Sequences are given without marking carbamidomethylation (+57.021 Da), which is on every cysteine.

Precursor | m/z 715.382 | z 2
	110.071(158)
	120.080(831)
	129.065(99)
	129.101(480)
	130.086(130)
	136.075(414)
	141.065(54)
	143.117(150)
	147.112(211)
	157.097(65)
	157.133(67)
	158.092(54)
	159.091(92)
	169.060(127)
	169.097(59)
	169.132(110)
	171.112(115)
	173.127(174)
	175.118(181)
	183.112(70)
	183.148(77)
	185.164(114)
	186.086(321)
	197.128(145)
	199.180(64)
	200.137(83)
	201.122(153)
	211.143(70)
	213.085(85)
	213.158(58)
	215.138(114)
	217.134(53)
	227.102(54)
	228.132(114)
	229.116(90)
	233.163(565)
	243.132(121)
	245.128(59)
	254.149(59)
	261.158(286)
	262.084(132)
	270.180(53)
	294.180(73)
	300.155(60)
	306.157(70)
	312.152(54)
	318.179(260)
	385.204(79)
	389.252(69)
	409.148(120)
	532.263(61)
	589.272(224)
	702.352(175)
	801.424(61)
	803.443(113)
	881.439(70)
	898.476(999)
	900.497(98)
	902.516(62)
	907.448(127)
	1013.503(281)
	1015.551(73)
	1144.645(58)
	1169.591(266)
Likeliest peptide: FLGVDPVLGPEMR
P(correct): 0.99
Bonds covered: 9 of 12
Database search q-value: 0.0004
Observed mass: 1428.749 Da
Annotated peaks:
  175.118 y1 +R
  306.157 y2 +M
  589.272 y5 +GPE
  702.352 y6 +L
  801.424 y7 +V
  898.476 y8 +P
  1013.503 y9 +D
  1169.591 y11 +GV
  261.158 b2 +FL
  318.179 b3 +G
  158.092 y1-NH3
  233.163 a2
  129.101 GV-CO internal
  143.117 LG-CO internal
  157.097 GV internal
  169.132 PV-CO internal
  171.112 LG internal
  185.164 VL-CO internal
  197.128 PV internal
  213.085 DP internal
  213.158 VL internal
  227.102 PE internal
  270.180 LGV internal
  312.152 VDP internal
  385.204 LGVD internal
  120.080 imm F

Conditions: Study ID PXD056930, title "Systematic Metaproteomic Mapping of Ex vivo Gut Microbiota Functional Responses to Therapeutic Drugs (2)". Proteolytic enzyme: trypsin. Acquisition details: instrument Orbitrap Exploris 480, fragmentation HCD.